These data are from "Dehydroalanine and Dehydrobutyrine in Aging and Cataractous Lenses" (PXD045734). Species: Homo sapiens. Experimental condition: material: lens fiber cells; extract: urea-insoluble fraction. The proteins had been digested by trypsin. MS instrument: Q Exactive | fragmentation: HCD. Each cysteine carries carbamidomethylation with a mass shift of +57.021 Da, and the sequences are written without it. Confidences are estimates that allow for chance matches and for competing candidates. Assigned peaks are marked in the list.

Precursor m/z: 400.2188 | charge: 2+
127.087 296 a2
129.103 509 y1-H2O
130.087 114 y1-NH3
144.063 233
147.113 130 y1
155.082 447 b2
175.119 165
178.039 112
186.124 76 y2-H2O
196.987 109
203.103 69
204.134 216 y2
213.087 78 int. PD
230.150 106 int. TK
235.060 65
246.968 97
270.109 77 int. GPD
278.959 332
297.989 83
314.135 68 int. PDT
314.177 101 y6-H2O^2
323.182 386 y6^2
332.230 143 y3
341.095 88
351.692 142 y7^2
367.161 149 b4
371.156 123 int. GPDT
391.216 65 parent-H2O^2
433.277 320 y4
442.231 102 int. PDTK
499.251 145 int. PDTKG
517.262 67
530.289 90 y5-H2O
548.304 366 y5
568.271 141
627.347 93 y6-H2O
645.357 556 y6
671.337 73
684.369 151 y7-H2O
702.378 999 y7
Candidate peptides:
1. PGPDTKGK | 0.99
Modifications: none
Formula: C34H58N10O12
Calculated mass: 798.4236 Da
Precursor mass error: -0.6 ppm
Matched intensity: 79%
Bonds covered: 7 of 7
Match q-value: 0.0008
From protein: Beta-crystallin B1 (CRYBB1, P53674)
Position in protein: 17-24
Taxon: Homo sapiens
Peptide ends: one end was not made by the enzyme
Residues the ladder does not order: none